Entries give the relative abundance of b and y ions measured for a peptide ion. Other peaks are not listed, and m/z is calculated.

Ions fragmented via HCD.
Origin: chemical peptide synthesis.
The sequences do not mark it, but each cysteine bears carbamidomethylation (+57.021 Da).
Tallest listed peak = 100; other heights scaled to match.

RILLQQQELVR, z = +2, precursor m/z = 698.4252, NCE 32
175.119	100	y1
270.192	6	b2
274.187	6	y2
312.713	2	b5++
376.742	3	b6++
383.277	11	b3
387.271	31	y3
440.772	8	b7++
496.361	13	b4
505.293	20	b8++
507.291	2	y8++
516.314	4	y4
561.835	6	b9++
611.369	3	b10++
624.419	19	b5
644.373	5	y5
752.478	12	b6
772.431	11	y6
880.536	9	b7
900.490	12	y7
1009.579	45	b8
1013.574	16	y8
1122.663	26	b9
1126.658	27	y9
1221.731	35	b10
1239.742	28	y10

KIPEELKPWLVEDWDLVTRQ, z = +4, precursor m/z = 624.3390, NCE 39
147.076	100	y1
242.186	14	b2
303.178	7	y2
404.225	45	y3
503.294	52	y4
561.321	12	b9++
597.324	7	b5
616.378	24	y5
731.393	13	b18+++
731.405	13	y6

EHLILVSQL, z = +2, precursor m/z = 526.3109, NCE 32
132.102	77	y1
267.109	36	b2
380.193	51	b3
493.277	47	b4
606.361	100	b5
705.429	67	b6
792.461	26	b7

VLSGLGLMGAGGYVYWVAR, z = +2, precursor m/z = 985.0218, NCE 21
175.119	11	y1
213.160	5	b2
246.156	24	y2
345.224	21	y3
357.213	12	b4
470.297	20	b5
527.319	18	b6
531.304	24	y4
640.403	36	b7
694.367	24	y5
750.377	3	y14++
771.443	43	b8
793.436	14	y6
806.919	4	y15++
828.465	14	b9
835.430	13	y16++
878.946	35	y17++
899.502	29	b10
935.488	5	y18++
956.499	23	y7
956.523	23	b11
1013.520	28	y8
1070.542	70	y9
1141.579	24	y10
1176.608	5	b13
1198.600	100	y11
1275.677	10	b14
1329.641	62	y12
1438.740	7	b15
1442.725	14	y13
1499.746	34	y14
1612.830	2	y15
1624.819	8	b16
1723.888	4	b17
1756.884	3	y17

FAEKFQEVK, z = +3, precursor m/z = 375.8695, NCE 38
147.113	100	y1
219.113	13	b2
246.181	59	y2
252.145	8	y4++
348.155	7	b3
375.224	27	y3
376.192	8	b6++
389.727	8	y6++
476.250	20	b4
503.282	21	y4
650.351	62	y5
778.446	21	y6

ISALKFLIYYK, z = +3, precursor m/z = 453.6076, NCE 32
147.113	57	y1
201.123	21	b2
237.123	1	y3++
272.160	11	b3
310.176	79	y2
385.245	4	b4
473.239	72	y3
487.789	33	y7++
513.340	3	b5
544.331	15	y8++
579.850	15	y9++
586.324	40	y4
623.366	79	y10++
660.408	31	b6
699.408	39	y5
773.492	31	b7
846.476	100	y6
974.571	45	y7
1087.655	10	y8

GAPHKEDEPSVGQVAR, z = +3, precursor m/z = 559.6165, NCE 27
129.066	9	b2
175.119	9	y1
226.119	11	b3
246.156	7	y2
315.190	7	y6++
407.233	70	y8++
432.696	19	b8++
473.283	8	y4
481.222	19	b9++
524.738	29	b10++
530.305	100	y5
574.273	27	b11++
629.373	32	y6
657.836	9	y12++
716.405	28	y7
726.365	12	y13++
774.892	30	y14++
813.458	19	y8
864.385	29	b8

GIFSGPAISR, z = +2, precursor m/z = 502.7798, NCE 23
171.113	24	b2
175.119	1	y1
262.151	11	y2
272.166	2	y5++
300.677	5	y6++
318.181	21	b3
344.193	1	y7++
375.235	2	y3
405.213	13	b4
417.727	100	y8++
446.272	1	y4
462.235	8	b5
474.269	1	y9++
543.325	44	y5
600.346	66	y6
630.325	1	b7
687.378	85	y7
743.409	3	b8
834.447	73	y8

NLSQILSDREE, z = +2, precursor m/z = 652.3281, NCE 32
148.060	2	y1
228.134	53	b2
315.166	10	b3
374.677	1	y6++
433.204	18	y3
443.225	9	b4
548.231	10	y4
556.309	8	b5
635.263	58	y5
669.393	1	b6
748.347	100	y6
861.431	62	y7
989.490	35	y8
1027.553	1	b9
1076.522	95	y9
1189.606	1	y10

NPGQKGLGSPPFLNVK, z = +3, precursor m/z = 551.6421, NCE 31
147.113	6	y1
212.103	6	b2
246.181	3	y2
269.124	2	b3
359.218	16	y6++
360.224	7	y3
407.745	100	y7++
420.222	1	b9++
468.749	1	b10++
473.308	7	y4
525.278	1	b5
582.299	3	b6
620.377	14	y5
628.872	3	y12++
692.901	1	y13++
695.383	5	b7
717.429	93	y6
721.412	6	y14++
752.405	4	b8
769.938	4	y15++
814.482	46	y7
839.437	12	b9
901.514	4	y8
958.536	8	y9
1128.641	3	y11